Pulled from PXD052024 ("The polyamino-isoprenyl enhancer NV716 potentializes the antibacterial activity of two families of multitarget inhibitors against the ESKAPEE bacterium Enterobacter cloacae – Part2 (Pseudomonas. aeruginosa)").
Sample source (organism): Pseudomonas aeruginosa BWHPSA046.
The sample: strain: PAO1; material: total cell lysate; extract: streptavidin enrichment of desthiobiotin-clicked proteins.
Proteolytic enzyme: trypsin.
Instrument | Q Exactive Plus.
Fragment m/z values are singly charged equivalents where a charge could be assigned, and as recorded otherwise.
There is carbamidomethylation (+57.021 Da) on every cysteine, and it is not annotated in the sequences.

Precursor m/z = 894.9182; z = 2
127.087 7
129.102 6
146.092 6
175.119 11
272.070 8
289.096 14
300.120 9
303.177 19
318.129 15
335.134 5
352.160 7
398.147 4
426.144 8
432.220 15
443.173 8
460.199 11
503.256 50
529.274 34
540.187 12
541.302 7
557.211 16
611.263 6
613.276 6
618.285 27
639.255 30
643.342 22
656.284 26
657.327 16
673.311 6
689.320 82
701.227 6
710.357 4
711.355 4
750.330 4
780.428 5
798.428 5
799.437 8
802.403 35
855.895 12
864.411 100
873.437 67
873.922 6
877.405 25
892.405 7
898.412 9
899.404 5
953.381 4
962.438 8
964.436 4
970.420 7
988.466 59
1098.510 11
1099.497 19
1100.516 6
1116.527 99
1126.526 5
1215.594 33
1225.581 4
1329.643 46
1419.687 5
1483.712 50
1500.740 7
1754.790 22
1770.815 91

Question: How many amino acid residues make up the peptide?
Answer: Residue count: 15.

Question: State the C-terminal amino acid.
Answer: Arginine, i.e. R.

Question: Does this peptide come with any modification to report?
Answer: The answer is yes: carbamylation on K3.

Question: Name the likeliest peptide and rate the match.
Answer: QCK[Carbamyl]NVQDAIADAEQR
Posterior probability: 0.90

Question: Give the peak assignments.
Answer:
y1 175.119
b2-NH3 272.070
b2 289.096
y2 303.177
y3 432.220
b3-NH3 443.173
b3 460.199
y4 503.256
b4-NH3 557.211
y5 618.285
b5-NH3 656.284
b5 673.311
y6 689.320
y7 802.403
y8 873.437
y9 988.466
y10-H2O 1098.510
y10-NH3 1099.497
b9 1100.516
y10 1116.527
y11 1215.594
y12 1329.643
y13-NH3 1483.712
y13 1500.740